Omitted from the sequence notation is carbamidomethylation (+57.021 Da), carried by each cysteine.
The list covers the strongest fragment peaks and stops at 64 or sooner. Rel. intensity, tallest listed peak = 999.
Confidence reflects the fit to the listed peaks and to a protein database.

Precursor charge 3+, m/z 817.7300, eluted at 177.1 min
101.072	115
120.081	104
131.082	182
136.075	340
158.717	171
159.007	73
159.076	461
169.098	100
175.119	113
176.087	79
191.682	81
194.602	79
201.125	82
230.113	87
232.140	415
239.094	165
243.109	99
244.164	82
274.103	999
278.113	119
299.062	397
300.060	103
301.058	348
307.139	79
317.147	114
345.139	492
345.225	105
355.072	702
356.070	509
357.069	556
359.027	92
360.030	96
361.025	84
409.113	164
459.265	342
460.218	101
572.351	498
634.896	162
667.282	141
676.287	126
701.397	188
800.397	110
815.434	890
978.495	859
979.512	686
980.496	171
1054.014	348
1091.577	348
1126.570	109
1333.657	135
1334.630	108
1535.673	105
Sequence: SADAPAYQQGQNQLYNELNLGR as its M+1 isotope
Probability: 0.80
Identified fragments: 101.072: immonium Q; 131.082: a2; 136.075: immonium Y; 159.076: b2; 169.098: int(AP); 175.119: y1; 232.140: y2; 243.109: int(QN); 274.103: b3; 278.113: int(YN); 317.147: a4; 345.139: b4; 345.225: y3; 459.265: y4; 460.218: int(PAYQ); 572.351: y5; 676.287: b7; 701.397: y6; 815.434: y7; 978.495: y8; 1091.577: y9

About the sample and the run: Biological source: Homo sapiens. The sample was digested using trypsin. MS2 fragmentation method: HCD.